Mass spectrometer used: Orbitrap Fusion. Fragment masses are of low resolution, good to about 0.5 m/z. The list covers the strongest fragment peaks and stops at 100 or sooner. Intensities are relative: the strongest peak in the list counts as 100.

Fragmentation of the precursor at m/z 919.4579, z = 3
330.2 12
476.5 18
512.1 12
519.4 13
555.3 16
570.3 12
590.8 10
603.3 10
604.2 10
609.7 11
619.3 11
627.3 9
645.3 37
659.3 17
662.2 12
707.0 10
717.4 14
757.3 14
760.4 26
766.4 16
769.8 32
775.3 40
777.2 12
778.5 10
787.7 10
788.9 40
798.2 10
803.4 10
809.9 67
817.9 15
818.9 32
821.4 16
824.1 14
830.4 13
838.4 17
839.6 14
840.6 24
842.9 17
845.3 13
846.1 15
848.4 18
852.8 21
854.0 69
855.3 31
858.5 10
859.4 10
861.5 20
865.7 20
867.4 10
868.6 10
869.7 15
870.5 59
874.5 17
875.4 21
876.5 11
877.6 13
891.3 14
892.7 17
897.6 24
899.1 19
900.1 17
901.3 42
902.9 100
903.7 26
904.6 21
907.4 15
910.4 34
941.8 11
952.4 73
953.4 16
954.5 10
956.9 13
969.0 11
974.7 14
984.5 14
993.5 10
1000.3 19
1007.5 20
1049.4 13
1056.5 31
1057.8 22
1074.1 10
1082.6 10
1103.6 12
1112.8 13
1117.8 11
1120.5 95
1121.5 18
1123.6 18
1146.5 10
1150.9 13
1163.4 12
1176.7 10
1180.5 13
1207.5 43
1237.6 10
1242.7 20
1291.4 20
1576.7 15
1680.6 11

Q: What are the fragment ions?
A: 330.2 b4-H3PO4++, 555.3 b8++, 570.3 b10-H3PO4++, 590.8 b9++, 619.3 b10++ or b11-H3PO4++, 645.3 y5+, 659.3 b4-H3PO4+ or y12-H2O++, 757.3 b4+, 760.4 y14++, 766.4 b13-H2O++, 769.8 b14-H3PO4++, 775.3 b13++, 788.9 y15++, 809.9 b14-H2O++, 818.9 b14++, 838.4 y7-NH3+, 854.0 b16-H3PO4++, 855.3 y7+, 858.5 b15-H2O++, 867.4 b15++, 902.9 b16++, 952.4 y8+, 953.4 y8+ isotope, 1000.3 y20++ or b18++, 1007.5 b19-H3PO4++, 1056.5 b19++, 1074.1 y21++, 1082.6 b9-H3PO4+, 1120.5 y10+, 1121.5 y10+ isotope, 1180.5 b9+, 1207.5 y11+, 1237.6 b10+, 1242.7 b23-H3PO4++, 1576.7 y15+

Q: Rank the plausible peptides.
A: (tmt)-RGS(ph)FPLAAAGPSQSPAPPLPEEDR - secure, 99%

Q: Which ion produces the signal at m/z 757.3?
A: m/z 757.3 is b4+: the first 4 residues (RGSF), charge 1+.